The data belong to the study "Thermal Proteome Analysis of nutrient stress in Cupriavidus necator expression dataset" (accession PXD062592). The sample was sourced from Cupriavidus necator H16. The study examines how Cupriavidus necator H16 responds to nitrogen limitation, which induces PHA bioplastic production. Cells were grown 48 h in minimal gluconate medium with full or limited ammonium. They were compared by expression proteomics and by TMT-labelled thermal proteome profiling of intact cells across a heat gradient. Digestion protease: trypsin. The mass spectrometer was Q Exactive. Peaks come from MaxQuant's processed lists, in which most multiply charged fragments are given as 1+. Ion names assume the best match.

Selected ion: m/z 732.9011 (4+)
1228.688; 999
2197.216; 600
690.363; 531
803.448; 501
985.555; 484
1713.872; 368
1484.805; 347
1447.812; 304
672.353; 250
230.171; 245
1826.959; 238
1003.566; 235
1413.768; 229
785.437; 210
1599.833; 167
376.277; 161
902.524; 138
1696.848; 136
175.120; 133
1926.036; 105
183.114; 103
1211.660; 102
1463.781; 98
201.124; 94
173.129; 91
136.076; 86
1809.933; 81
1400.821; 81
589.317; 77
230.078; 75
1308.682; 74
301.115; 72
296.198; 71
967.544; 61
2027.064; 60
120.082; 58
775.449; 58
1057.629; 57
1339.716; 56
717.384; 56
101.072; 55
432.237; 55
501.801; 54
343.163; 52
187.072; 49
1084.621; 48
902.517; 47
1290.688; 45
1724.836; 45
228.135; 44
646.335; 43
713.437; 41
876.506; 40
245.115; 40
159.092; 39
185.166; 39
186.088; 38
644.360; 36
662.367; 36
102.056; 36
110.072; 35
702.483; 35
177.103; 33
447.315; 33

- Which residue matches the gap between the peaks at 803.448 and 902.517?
  Taking the difference yields 99.069, in agreement with valine (V), residue mass 99.068.

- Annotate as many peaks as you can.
  175.120 = y1 +R, 702.483 = y4 +IGK(+229.16), 501.801 = y7++ +NGE, 1228.688 = y9 +PE, 1413.768 = y11 +GQ, 1484.805 = y12 +A, 1599.833 = y13 +D, 1713.872 = y14 +N, 1826.959 = y15 +L, 1926.036 = y16 +V, 2027.064 = y17 +T, 589.317 = b5, 690.363 = b6 +T, 803.448 = b7 +L, 902.517 = b8 +V, 1003.566 = b9 +T, 1211.660 = y9-NH3, 1339.716 = y10-NH3, 1696.848 = y14-NH3, 1809.933 = y15-NH3, 672.353 = b6-H2O, 785.437 = b7-H2O, 985.555 = b9-H2O, 1084.621 = b10-H2O, 662.367 = a6, 775.449 = a7, 173.129 = internal-VT-CO, 183.114 = internal-VT-H2O, 186.088 = internal-GQ, 187.072 = internal-DA, 201.124 = internal-VT, 228.135 = internal-LN, 230.078 = internal-ND, 301.115 = internal-NDA, 343.163 = internal-LND, 101.072 = imm(Q), 102.056 = imm(E), 230.171 = whole tag

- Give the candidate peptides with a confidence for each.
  {"(+229.16)-GTGSGTLVTVLNDAGQPENGEIGK(+229.16)R": 0.99}

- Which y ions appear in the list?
  y1, y4, y7, y9, y11, y12, y13, y14, y15, y16 and y17.

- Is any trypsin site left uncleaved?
  Number missed: 1, directly after K24.